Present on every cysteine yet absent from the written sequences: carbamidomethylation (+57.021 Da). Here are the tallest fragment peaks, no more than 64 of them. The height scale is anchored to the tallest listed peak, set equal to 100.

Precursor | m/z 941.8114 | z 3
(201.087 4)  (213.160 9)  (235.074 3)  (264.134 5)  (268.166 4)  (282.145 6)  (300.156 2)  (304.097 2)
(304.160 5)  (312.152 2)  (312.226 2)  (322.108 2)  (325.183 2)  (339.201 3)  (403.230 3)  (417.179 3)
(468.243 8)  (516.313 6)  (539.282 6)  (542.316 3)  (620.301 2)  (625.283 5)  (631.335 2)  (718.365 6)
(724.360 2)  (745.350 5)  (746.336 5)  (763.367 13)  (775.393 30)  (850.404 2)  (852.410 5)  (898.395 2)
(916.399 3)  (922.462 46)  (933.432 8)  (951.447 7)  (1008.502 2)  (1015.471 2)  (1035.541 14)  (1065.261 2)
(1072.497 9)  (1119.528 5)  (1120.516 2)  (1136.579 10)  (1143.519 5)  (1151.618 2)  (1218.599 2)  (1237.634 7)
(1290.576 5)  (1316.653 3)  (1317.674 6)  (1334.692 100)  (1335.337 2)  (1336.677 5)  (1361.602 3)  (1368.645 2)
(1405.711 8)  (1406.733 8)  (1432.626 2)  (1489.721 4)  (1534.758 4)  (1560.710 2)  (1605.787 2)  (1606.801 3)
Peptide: SM[Oxidation]SLTNISTPAVAEAPTTLFGSDLVER (prob. 0.99)
Calculated mass: 2822.4008 Da | Mass error: +4.1 ppm | Bonds covered: 20 of 26 | From protein: RhoGAP group protein (SMACR_00863, A0A8S9A0X1) | Location: 955-981 | Species: Sordaria macrospora | Order not shown by the fragments: S1-M2, L4-I7, P10-A11, E26-R27
Fragment assignments: y12 1334.692; y8 922.462; y7 775.393; y9 1035.541; b7 763.367; y10 1136.579; PAVAE internal 468.243; b9-18 933.432; y13 1405.711; b9 951.447; y11 1237.634; VAE-18 internal 282.145; PAVAEA internal 539.282; y4 516.313; y12-17 1317.674; y6 718.365; y2 304.160; b11 1119.528; b7-18 745.350; b7-17 746.336; b15 1489.721; PAV internal 268.166; y14 1534.758; AE internal 201.087; PAVA internal 339.201; b2 235.074; y15 13C 1606.801; y3 403.230; b4-18 417.179; y5 631.335; VAE internal 300.156; y15 1605.787; b12 1218.599; b3-18 304.097; b3 322.108; b8 850.404
Probable second peptide in the scan: VIVTEVDPINALQAAM[Oxidation]AGYQVTTM[Oxidation]EK [z=3] - b2 213.160; b3 312.226; b5 542.316; y5 625.283; y7 852.410; y8 1015.471; y9 1072.497; y12 1361.602

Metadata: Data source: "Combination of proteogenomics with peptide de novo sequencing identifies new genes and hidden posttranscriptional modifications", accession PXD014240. Organism of origin: Sordaria macrospora. Sample conditions: strain: R19027 (wild type); genotype: wild type; genome: PRJNA391581; material: mycelium; time: 7 days; medium: BMM liquid medium; method: trypsin digestion, pH 8. The peptides come from proteins digested with trypsin.